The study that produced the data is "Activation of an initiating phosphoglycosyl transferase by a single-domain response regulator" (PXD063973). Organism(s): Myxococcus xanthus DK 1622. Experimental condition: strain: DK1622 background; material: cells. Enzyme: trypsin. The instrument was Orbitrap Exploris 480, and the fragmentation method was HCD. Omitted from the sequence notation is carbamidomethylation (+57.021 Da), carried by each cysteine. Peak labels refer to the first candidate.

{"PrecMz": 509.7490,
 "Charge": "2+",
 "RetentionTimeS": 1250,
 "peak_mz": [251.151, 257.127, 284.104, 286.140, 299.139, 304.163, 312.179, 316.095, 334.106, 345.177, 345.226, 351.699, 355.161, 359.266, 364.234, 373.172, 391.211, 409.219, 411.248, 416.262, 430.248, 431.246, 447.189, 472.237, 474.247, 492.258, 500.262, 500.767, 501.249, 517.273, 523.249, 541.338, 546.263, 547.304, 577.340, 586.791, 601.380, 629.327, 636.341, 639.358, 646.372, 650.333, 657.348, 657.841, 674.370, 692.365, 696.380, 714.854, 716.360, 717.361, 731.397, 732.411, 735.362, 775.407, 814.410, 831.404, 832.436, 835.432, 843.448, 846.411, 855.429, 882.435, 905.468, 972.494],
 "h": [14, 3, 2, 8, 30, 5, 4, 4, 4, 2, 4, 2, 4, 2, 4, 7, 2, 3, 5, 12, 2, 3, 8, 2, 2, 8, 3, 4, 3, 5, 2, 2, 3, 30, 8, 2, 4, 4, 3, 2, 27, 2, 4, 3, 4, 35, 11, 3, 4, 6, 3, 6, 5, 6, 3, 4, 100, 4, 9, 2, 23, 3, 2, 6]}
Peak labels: 359.266 y3 +LVK, 577.340 y5 +SM, 692.365 y6 +D, 855.429 y7 +Y, 299.139 a2
Top hit: YYDSMLVK
Match probability: 98%
Other possibilities: nothing close
Chemical formula: C47H71N9O14S | Backbone bonds with an ion: 4 of 7 | Protein: Pyruvate carboxylase (pyc, Q1D5L2) | Protein's organism: Myxococcus xanthus | Residues the ladder does not order: S4-M5, L6-K8